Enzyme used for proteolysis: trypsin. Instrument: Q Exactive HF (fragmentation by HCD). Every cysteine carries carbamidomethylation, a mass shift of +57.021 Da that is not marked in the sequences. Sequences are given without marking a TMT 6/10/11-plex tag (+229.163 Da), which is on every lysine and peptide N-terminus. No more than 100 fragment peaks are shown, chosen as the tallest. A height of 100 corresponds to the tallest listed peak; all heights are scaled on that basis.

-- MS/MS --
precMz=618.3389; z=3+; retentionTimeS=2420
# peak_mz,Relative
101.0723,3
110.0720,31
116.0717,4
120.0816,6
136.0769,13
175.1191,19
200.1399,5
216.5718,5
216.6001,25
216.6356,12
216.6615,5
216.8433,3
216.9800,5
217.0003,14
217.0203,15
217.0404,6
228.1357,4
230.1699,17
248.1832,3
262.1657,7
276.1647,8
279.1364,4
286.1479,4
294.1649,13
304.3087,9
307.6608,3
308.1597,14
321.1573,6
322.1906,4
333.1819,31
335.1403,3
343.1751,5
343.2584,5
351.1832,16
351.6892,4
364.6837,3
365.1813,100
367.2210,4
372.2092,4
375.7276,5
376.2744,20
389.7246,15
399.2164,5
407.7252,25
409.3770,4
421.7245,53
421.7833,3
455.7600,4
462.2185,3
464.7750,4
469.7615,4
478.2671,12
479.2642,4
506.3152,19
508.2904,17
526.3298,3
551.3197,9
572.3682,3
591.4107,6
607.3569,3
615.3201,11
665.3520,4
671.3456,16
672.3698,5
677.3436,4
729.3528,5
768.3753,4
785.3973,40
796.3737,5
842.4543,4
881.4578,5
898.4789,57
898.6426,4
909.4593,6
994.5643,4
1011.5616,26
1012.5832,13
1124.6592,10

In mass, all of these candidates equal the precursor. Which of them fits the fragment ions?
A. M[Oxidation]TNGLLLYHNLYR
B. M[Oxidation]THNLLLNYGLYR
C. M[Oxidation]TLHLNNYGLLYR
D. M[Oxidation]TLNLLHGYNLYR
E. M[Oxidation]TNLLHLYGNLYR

Best fit: B

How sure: 0.99
Fragment matches: 365.1813 (b4^2+), 898.4789 (y7), 421.7245 (b5^2+), 785.3973 (y6), 110.0720 (imm(H)), 1011.5616 (y8), 175.1191 (y1), 508.2904 (y4), 230.1699 (intact tag), 671.3456 (y5), 308.1597 (b3^2+), 136.0769 (imm(Y)), 478.2671 (b6^2+), 615.3201 (b3), 1124.6592 (y9), 321.1573 (y2-17), 200.1399 (internal NL-28), 729.3528 (b4), 881.4578 (y7-17), 228.1357 (internal NL), 768.3753 (y6-17)